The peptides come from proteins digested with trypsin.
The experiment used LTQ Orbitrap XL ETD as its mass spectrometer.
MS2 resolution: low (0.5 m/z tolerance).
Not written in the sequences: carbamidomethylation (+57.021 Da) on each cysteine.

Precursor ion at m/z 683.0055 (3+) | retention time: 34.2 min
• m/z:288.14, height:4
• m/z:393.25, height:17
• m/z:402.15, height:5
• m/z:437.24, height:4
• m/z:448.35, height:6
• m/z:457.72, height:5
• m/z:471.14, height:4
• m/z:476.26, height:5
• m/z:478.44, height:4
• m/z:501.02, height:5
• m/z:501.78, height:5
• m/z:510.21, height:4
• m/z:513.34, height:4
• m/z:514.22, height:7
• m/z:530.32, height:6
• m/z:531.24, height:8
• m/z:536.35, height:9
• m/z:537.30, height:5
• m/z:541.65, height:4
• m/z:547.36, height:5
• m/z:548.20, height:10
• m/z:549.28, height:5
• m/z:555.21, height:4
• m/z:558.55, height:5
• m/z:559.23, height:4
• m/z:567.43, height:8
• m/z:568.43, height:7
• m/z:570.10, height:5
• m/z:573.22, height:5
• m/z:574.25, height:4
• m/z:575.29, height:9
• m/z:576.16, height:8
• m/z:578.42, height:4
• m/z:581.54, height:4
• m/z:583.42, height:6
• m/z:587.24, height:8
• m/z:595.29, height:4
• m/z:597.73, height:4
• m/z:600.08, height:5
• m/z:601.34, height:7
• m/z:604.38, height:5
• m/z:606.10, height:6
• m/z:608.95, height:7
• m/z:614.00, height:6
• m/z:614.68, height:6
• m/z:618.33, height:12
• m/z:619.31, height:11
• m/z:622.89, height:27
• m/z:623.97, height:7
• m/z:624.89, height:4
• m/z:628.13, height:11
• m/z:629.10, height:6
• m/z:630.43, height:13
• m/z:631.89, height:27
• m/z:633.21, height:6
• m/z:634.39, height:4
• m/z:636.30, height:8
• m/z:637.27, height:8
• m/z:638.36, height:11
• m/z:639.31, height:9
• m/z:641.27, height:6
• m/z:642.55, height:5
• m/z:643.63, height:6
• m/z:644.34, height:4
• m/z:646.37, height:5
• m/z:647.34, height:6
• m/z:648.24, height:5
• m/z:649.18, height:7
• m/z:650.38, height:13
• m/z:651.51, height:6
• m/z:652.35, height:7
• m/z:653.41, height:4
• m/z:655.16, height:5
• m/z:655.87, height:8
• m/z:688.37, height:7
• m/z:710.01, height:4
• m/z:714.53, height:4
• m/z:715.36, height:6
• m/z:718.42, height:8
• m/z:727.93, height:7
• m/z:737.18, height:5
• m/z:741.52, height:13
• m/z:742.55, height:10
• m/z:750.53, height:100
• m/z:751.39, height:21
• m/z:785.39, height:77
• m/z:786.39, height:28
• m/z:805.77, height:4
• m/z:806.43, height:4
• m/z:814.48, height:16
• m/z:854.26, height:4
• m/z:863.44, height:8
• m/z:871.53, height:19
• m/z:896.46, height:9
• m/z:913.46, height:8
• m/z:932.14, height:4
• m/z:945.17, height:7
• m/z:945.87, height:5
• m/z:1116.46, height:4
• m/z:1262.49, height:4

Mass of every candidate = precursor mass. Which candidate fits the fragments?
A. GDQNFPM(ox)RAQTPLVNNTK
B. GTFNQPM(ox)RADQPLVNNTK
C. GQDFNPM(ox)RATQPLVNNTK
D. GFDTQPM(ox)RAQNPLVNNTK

B = GTFNQPM(ox)RADQPLVNNTK. b and y ions matched to peaks: 12 for A, 19 for B, 15 for C and 14 for D.

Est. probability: 0.99
Fragment ions: y4 at 476.26, y5 at 575.29, y6 at 688.37, y7 at 785.39, y7²⁺ at 393.25, y8 at 913.46, y13²⁺ at 750.53, y14²⁺ at 814.48, y15²⁺ at 871.53, y16³⁺ at 630.43, b5 at 548.20, b11 at 1262.49, b11²⁺ at 631.89, y8-NH3 at 896.46, y13-H2O²⁺ at 741.52, b11-H2O²⁺ at 622.89, y11²⁺ or b6-NH3 at 628.13